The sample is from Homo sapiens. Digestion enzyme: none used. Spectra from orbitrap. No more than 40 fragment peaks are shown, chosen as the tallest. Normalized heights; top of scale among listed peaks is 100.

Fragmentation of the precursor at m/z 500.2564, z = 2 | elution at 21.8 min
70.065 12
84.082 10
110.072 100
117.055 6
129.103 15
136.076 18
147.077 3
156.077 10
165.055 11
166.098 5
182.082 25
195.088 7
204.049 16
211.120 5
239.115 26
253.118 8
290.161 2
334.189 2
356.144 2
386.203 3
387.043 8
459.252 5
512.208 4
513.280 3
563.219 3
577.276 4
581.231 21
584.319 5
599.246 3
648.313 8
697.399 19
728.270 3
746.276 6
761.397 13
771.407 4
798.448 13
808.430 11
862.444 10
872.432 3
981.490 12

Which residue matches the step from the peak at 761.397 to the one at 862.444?
The peaks are 101.047 apart, matching threonine (T) with residue mass 101.048.

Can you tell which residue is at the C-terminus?
R, that is, arginine.

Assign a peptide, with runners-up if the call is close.
HTIAPM[Oxidation]GTR, probability 99%

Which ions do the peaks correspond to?
immonium H at 110.072; b2 at 239.115; y7-CH4SO at 697.399; y8-CH4SO at 798.448; y7 at 761.397; immonium P at 70.065; y8 at 862.444; y6 at 648.313; y6-CH4SO at 584.319; a2 at 211.120; y5 at 577.276; y5-CH4SO at 513.280; b3-H2O at 334.189

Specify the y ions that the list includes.
y5, y6, y7 and y8.

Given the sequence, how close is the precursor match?
theoretical_mz=500.2557; error=+1.5 ppm.

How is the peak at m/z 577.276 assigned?
It is y5 at m/z 577.276: the last 5 residues (PMGTR), charge 1+.